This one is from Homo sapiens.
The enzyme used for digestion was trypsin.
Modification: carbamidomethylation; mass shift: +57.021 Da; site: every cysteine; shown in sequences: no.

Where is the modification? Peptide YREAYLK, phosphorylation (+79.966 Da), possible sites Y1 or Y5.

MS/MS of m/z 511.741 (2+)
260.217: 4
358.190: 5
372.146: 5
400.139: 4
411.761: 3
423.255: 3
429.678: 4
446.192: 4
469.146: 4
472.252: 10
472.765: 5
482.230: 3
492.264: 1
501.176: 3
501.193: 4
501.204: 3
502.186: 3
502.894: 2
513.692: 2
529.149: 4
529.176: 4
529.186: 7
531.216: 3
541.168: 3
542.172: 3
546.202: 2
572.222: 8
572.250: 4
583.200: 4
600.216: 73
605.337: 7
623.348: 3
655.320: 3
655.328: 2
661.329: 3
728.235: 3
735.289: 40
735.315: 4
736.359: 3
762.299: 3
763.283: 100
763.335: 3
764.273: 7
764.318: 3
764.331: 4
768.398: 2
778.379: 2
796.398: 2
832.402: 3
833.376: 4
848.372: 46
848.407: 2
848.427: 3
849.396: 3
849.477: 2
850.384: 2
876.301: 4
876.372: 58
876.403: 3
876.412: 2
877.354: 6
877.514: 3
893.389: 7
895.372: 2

The site of modification is Y1; the peptide is Y[+79.9663]REAYLK. Evidence: b2 at 400.139, b3 at 529.176 and b4 at 600.216. Fits Y1. Does not fit Y5.

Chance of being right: 90%
Fragment matches: 372.146: a2, 400.139: b2, 423.255: y3, 429.678: b6-H2O^2+, 501.193: a3, 529.176: b3, 572.222: a4, 583.200: b4-NH3, 600.216: b4, 605.337: y5-H2O, 623.348: y5, 735.289: a5, 763.283: b5, 848.372: a6, 876.372: b6